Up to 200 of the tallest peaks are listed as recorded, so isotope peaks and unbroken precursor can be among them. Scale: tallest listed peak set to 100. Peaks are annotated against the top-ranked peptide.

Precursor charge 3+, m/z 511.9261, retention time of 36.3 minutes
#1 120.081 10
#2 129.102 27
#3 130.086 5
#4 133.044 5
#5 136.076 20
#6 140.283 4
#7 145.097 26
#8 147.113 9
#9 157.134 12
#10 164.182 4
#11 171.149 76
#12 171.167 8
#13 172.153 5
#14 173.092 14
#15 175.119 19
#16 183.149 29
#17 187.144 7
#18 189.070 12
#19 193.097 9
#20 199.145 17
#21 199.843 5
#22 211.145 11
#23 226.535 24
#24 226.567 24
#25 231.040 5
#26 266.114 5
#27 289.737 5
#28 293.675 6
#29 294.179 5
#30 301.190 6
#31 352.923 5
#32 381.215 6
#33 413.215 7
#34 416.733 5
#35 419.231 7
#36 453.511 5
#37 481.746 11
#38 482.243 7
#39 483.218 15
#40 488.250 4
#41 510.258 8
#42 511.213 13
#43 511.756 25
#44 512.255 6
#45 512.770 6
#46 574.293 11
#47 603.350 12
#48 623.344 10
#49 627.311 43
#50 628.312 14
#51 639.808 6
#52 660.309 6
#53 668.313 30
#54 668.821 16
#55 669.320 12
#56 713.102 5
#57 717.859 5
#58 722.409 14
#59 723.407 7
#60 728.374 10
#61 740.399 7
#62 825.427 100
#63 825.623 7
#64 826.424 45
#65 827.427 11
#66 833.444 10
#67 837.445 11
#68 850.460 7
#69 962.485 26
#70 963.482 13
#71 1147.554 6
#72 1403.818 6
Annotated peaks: 175.119 = y1, 728.374 = y5, 825.427 = y6, 413.215 = y6^2+, 962.485 = y7, 481.746 = y7^2+, 1147.554 = y9, 574.293 = y9^2+, 639.808 = y10^2+, 668.313 = y11^2+, 717.859 = y12^2+, 199.145 = b2, 171.149 = a2, 189.070 = int. GM, 488.250 = int. PNYL, 136.076 = imm Y, 172.153 = a2 13C, 482.243 = y7^2+ 13C, 668.821 = y11^2+ 13C, 669.320 = y11^2+ 13C2, 826.424 = y6 13C, 827.427 = y6 13C2, 963.482 = y7 13C
ID: VVGMGQHPNYLYR
Match confidence: very strong, 99%
Formula: C69H104N20O18S
Calculated mass: 1532.7558 Da
Precursor error: +0.4 ppm
Bonds covered: 8 of 12
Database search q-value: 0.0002
Neutral mass: 1532.756 Da
Further peaks fit a co-eluting peptide: TAQVIESFK (2+, m/z 511.78): 147.113 = y1, 173.092 = b2, 381.215 = y3, 510.258 = y4, 623.344 = y5, 722.409 = y6

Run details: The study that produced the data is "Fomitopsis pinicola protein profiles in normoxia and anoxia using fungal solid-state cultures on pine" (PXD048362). The analysed material came from Fomitopsis pinicola. Digestion of the proteins employed trypsin. The data come from Orbitrap Exploris 480.